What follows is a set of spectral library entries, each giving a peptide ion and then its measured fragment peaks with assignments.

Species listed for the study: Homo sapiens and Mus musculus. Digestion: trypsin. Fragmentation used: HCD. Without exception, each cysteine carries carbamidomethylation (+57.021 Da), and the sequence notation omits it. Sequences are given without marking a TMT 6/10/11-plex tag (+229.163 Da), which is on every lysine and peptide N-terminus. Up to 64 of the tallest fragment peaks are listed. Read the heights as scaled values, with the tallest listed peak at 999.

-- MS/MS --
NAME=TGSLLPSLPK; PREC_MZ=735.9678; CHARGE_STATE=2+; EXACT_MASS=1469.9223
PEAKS
110.07 (rel. 36)
110.83 (rel. 25)
136.07 (rel. 40)
140.88 (rel. 27)
173.15 (rel. 36)
175.12 (rel. 33)
175.15 (rel. 52)
176.16 (rel. 61)
178.30 (rel. 70)
188.16 (rel. 82)
207.77 (rel. 42)
208.59 (rel. 39)
210.36 (rel. 36)
212.64 (rel. 43)
228.18 (rel. 40)
230.17 (rel. 760) = intact tag
248.18 (rel. 82)
292.75 (rel. 36)
299.19 (rel. 602)
303.22 (rel. 54) = a1
331.22 (rel. 99) = b1
343.25 (rel. 53)
345.20 (rel. 93)
376.28 (rel. 333) = y1
388.24 (rel. 65) = b2
419.74 (rel. 45)
447.28 (rel. 87) = a3
473.33 (rel. 999) = y2
475.27 (rel. 311) = b3
489.36 (rel. 71)
526.27 (rel. 38)
538.31 (rel. 89)
560.28 (rel. 50)
560.37 (rel. 179)
570.35 (rel. 79) = b4-H2O
586.41 (rel. 113) = y3
588.36 (rel. 585) = b4
673.44 (rel. 151) = y4
683.43 (rel. 45) = b5-H2O
687.40 (rel. 50)
701.44 (rel. 750) = b5
701.57 (rel. 58)
721.93 (rel. 50)
726.97 (rel. 89) = parent-H2O^2+
770.50 (rel. 763) = y5
883.58 (rel. 119) = y6
885.53 (rel. 147) = b7
900.76 (rel. 43)
970.60 (rel. 51)
978.57 (rel. 48)
980.59 (rel. 58)
998.62 (rel. 122) = b8
1075.61 (rel. 68)
1171.68 (rel. 88)
1172.67 (rel. 197)
1241.71 (rel. 56)
1312.80 (rel. 79)
1313.79 (rel. 224)
1316.80 (rel. 145)
Estimated probability: 0.99

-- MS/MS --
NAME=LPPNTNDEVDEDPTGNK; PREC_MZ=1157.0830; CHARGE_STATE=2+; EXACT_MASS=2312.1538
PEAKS
167.08 (rel. 21)
173.15 (rel. 38)
175.16 (rel. 31)
176.16 (rel. 35)
186.15 (rel. 24)
188.16 (rel. 48)
195.11 (rel. 17) = PP internal
212.10 (rel. 34) = PN internal
216.10 (rel. 21) = NT internal
229.19 (rel. 23)
230.17 (rel. 999) = intact tag
309.16 (rel. 68) = PPN internal
313.15 (rel. 25) = PNT internal
315.26 (rel. 360) = a1
343.25 (rel. 422) = b1
376.28 (rel. 170) = y1
396.32 (rel. 30)
410.20 (rel. 34) = PPNT internal
440.31 (rel. 60) = b2
490.32 (rel. 65) = y2
516.28 (rel. 17)
524.24 (rel. 30) = PPNTN internal
542.22 (rel. 31) = PNTND internal
547.34 (rel. 152) = y3
622.25 (rel. 18)
639.27 (rel. 117) = PPNTND internal
648.39 (rel. 45) = y4
651.40 (rel. 22) = b4
658.37 (rel. 18)
700.42 (rel. 19)
701.41 (rel. 22)
727.43 (rel. 47) = y5-H2O
728.42 (rel. 57)
744.43 (rel. 18)
745.44 (rel. 841) = y5
751.29 (rel. 22)
768.32 (rel. 46)
839.39 (rel. 23)
860.46 (rel. 74) = y6
867.38 (rel. 34)
937.93 (rel. 22)
971.49 (rel. 19) = y7-H2O
977.45 (rel. 43) = y16-NH3^2+
977.95 (rel. 59) = y16-NH3^2+ isotope
981.52 (rel. 29) = b7
982.41 (rel. 59)
983.41 (rel. 64)
985.96 (rel. 49) = y16^2+
986.46 (rel. 319)
989.51 (rel. 66) = y7
1104.53 (rel. 79) = y8
1112.43 (rel. 26)
1129.43 (rel. 23)
1203.60 (rel. 36) = y9
1209.46 (rel. 39)
1226.48 (rel. 146)
1227.48 (rel. 178)
1325.65 (rel. 19)
1332.64 (rel. 38) = y10
1333.65 (rel. 42) = y10 isotope
1448.68 (rel. 25)
1568.70 (rel. 19)
1569.72 (rel. 46)
1971.90 (rel. 48)
Estimated probability: 0.99

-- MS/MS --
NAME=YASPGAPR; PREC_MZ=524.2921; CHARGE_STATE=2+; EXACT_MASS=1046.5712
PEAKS
110.07 (rel. 85)
112.09 (rel. 70) = imm R-NH3
115.09 (rel. 45)
136.08 (rel. 59) = imm Y
140.08 (rel. 143)
155.08 (rel. 36) = PG internal
156.08 (rel. 43)
158.09 (rel. 144) = y1-NH3
173.15 (rel. 45)
175.12 (rel. 373) = y1
175.16 (rel. 32)
176.16 (rel. 35)
186.15 (rel. 32)
188.16 (rel. 56)
202.11 (rel. 57)
212.14 (rel. 165)
226.12 (rel. 71) = PGA internal
230.17 (rel. 799) = intact tag
234.15 (rel. 40)
248.15 (rel. 39)
248.18 (rel. 46)
255.14 (rel. 999) = y2-NH3
272.17 (rel. 224) = y2
313.15 (rel. 44) = ASPG internal
326.18 (rel. 63) = y3-NH3
343.21 (rel. 44) = y3
353.19 (rel. 44)
358.23 (rel. 95)
365.24 (rel. 219) = a1
369.21 (rel. 54)
372.20 (rel. 32)
376.28 (rel. 99)
393.23 (rel. 313) = b1
433.73 (rel. 34)
436.28 (rel. 69) = a2
437.25 (rel. 45)
464.27 (rel. 306) = b2
473.33 (rel. 55)
480.26 (rel. 148) = y5-NH3
492.79 (rel. 28)
495.29 (rel. 139)
497.28 (rel. 271) = y5
503.28 (rel. 41)
504.33 (rel. 48)
509.29 (rel. 70)
515.29 (rel. 88) = parent-H2O^2+
533.29 (rel. 73) = b3-H2O
551.30 (rel. 523) = b3
567.29 (rel. 35) = y6-NH3
584.32 (rel. 177) = y6
605.38 (rel. 40)
608.33 (rel. 59)
655.35 (rel. 355) = y7
677.38 (rel. 41) = a5
705.38 (rel. 557) = b5
748.42 (rel. 424) = a6
776.41 (rel. 614) = b6
818.41 (rel. 257)
872.43 (rel. 45)
873.44 (rel. 97)
875.43 (rel. 53)
889.45 (rel. 468)
890.45 (rel. 922)
893.46 (rel. 592)
Estimated probability: 0.99

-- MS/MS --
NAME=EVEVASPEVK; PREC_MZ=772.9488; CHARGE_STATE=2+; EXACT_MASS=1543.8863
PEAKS
110.07 (rel. 60)
173.15 (rel. 52)
175.12 (rel. 84)
175.16 (rel. 43)
178.29 (rel. 33)
186.15 (rel. 36)
188.16 (rel. 63)
227.10 (rel. 69) = PE internal
229.12 (rel. 48) = VE internal
230.17 (rel. 999) = intact tag
235.12 (rel. 229)
248.18 (rel. 37)
306.16 (rel. 112)
331.22 (rel. 236) = a1
343.26 (rel. 32)
349.20 (rel. 284)
354.72 (rel. 100)
359.21 (rel. 726) = b1
376.28 (rel. 739) = y1
402.25 (rel. 59)
430.29 (rel. 192) = a2
457.15 (rel. 112)
458.28 (rel. 298) = b2
467.21 (rel. 41)
475.28 (rel. 34)
475.34 (rel. 301) = y2
491.30 (rel. 82)
538.24 (rel. 68)
546.32 (rel. 45)
559.33 (rel. 146) = a3
571.37 (rel. 62)
587.32 (rel. 803) = b3
592.22 (rel. 40)
603.34 (rel. 35)
604.39 (rel. 40) = y3
638.37 (rel. 138)
658.40 (rel. 88) = a4
686.39 (rel. 476) = b4
701.44 (rel. 660) = y4
708.42 (rel. 52)
729.43 (rel. 42) = a5
737.44 (rel. 54)
739.88 (rel. 46)
757.43 (rel. 432) = b5
763.94 (rel. 106) = parent-H2O^2+
764.43 (rel. 34) = parent-NH3^2+
788.47 (rel. 368) = y5
816.46 (rel. 77) = a6
826.45 (rel. 63) = b6-H2O
838.49 (rel. 39)
844.46 (rel. 381) = b6
859.51 (rel. 314) = y6
925.52 (rel. 115)
949.56 (rel. 32)
958.57 (rel. 130) = y7
1070.55 (rel. 149) = b8
1087.61 (rel. 141)
1169.62 (rel. 60) = b9
1186.68 (rel. 106) = y9
1315.72 (rel. 50)
1372.75 (rel. 33)
1386.75 (rel. 78)
1387.75 (rel. 193)
1389.77 (rel. 187)
Estimated probability: 0.99

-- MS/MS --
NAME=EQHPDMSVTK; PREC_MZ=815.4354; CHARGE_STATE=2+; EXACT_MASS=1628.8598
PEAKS
117.43 (rel. 42)
149.29 (rel. 109)
149.30 (rel. 95)
162.48 (rel. 54)
163.06 (rel. 53)
176.16 (rel. 67)
230.17 (rel. 999) = intact tag
249.10 (rel. 78)
321.32 (rel. 68)
329.24 (rel. 108)
331.22 (rel. 159) = a1
332.56 (rel. 76)
359.21 (rel. 310) = b1
376.28 (rel. 365) = y1
438.27 (rel. 173)
459.27 (rel. 96) = a2
477.32 (rel. 282) = y2
487.27 (rel. 731) = b2
537.33 (rel. 160)
572.40 (rel. 92)
596.34 (rel. 494) = a3
624.33 (rel. 626) = b3
663.43 (rel. 127) = y4
751.39 (rel. 94)
794.47 (rel. 220) = y5
797.44 (rel. 123)
806.92 (rel. 106) = parent-NH3^2+
836.41 (rel. 167) = b5
1006.55 (rel. 852) = y7
1143.59 (rel. 84)
1471.73 (rel. 102)
1472.73 (rel. 213)
1473.74 (rel. 241)
1474.76 (rel. 139)
1475.74 (rel. 136)
Estimated probability: 0.99

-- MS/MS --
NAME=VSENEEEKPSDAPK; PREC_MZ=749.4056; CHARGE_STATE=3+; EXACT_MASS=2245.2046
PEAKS
110.07 (rel. 37)
113.07 (rel. 21)
168.92 (rel. 25)
173.15 (rel. 85)
175.12 (rel. 45)
175.16 (rel. 77)
178.30 (rel. 25)
188.16 (rel. 72)
189.75 (rel. 27)
205.88 (rel. 30)
230.17 (rel. 999) = intact tag
248.18 (rel. 55)
301.24 (rel. 84) = a1
329.24 (rel. 102) = b1
339.17 (rel. 91)
340.15 (rel. 58)
365.24 (rel. 169)
376.28 (rel. 285) = y1
393.23 (rel. 461)
396.39 (rel. 31)
416.27 (rel. 36) = b2
473.33 (rel. 201) = y2
491.50 (rel. 30)
493.30 (rel. 73)
503.57 (rel. 31)
521.29 (rel. 404)
522.28 (rel. 54)
539.30 (rel. 256)
544.36 (rel. 250) = y3
575.29 (rel. 59)
600.87 (rel. 90) = y7^2+
659.36 (rel. 44)
665.38 (rel. 50)
683.35 (rel. 42)
702.37 (rel. 147) = b8^2+
732.38 (rel. 100)
788.39 (rel. 65) = b5
843.47 (rel. 179) = y6
851.93 (rel. 198) = b11^2+
887.44 (rel. 63) = b12^2+
917.44 (rel. 55) = b6
959.49 (rel. 96) = y13^2+
1036.04 (rel. 65)
1044.54 (rel. 60)
1045.04 (rel. 196)
1046.53 (rel. 137)
1075.53 (rel. 43)
1247.60 (rel. 36)
1341.61 (rel. 90)
1342.64 (rel. 41)
1344.62 (rel. 32)
1482.04 (rel. 35)
Estimated probability: 0.99